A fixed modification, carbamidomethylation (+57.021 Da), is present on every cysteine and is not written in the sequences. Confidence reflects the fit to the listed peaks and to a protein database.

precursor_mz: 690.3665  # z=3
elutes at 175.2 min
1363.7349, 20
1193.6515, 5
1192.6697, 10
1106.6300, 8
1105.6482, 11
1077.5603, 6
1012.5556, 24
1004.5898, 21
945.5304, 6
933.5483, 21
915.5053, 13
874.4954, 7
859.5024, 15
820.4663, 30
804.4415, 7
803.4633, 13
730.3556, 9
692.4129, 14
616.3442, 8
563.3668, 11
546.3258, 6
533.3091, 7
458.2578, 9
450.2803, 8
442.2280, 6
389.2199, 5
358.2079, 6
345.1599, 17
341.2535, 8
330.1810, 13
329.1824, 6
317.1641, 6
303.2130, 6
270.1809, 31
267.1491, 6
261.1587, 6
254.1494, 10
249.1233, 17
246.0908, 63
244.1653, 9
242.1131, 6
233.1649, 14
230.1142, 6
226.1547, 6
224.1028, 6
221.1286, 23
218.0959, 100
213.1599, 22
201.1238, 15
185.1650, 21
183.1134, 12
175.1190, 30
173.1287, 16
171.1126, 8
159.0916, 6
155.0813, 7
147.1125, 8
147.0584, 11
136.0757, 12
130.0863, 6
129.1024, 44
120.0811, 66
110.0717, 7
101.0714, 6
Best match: [+43.0058]-MAVTFIGNSTAIQELFKR, probability 0.99
Intensity explained: 59%
Bonds covered: 13 of 17
Measured neutral mass: 2068.078 Da
Order not shown by the fragments: M1-A2, T4-I6, G7-N8
Explained peaks: 101.0714 -> immonium Q | 120.0811 -> immonium F | 147.0584 -> a1 | 171.1126 -> AV internal | 173.1287 -> VT-CO internal | 175.1190 -> y1 | 183.1134 -> VT-H2O internal | 201.1238 -> VT internal | 218.0959 -> a2 | 221.1286 -> TF-CO internal | 233.1649 -> FI-CO internal | 246.0908 -> b2 | 249.1233 -> TF internal | 261.1587 -> FI internal | 303.2130 -> y2 | 317.1641 -> a3 | 345.1599 -> b3 | 442.2280 -> AIQE internal | 450.2803 -> y3 | 563.3668 -> y4 | 692.4129 -> y5 | 820.4663 -> y6 | 933.5483 -> y7 | 1004.5898 -> y8 | 1105.6482 -> y9 | 1192.6697 -> y10 | 1363.7349 -> y12

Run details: Biological source: Homo sapiens. The sample: strain: ZR-75-1; material: cultured breast cancer cells; health: breast carcinoma cell line; method: label-free LC-MS/MS, Q Exactive. enzyme=trypsin. The data were collected using HCD fragmentation.